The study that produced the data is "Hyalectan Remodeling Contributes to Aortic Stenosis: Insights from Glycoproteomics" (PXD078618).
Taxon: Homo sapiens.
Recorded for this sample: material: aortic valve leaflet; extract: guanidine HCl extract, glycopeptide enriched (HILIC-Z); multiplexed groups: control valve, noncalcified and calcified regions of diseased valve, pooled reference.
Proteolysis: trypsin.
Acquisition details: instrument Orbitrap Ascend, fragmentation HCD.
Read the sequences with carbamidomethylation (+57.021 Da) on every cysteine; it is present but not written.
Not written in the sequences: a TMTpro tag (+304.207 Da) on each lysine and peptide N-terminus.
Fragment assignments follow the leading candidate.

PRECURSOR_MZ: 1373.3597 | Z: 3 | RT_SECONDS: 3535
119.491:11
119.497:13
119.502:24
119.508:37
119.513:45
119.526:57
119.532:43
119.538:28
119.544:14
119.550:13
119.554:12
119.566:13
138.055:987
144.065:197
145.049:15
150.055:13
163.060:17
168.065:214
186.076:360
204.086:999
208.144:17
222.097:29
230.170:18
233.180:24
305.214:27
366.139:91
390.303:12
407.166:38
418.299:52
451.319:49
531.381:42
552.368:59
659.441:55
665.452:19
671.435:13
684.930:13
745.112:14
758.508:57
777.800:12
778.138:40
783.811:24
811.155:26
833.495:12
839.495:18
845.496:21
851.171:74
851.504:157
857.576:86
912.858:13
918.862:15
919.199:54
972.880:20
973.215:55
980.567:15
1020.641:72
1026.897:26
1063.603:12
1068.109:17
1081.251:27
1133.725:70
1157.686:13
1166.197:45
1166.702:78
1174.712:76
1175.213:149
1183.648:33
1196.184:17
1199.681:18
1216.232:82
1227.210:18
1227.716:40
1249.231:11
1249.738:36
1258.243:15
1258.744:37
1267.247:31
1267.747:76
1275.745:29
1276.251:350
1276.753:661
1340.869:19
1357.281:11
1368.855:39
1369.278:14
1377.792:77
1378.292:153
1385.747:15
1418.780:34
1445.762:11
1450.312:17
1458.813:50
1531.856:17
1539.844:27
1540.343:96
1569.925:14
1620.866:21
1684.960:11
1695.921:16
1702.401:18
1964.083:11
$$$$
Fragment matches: -
Best hit: no confident match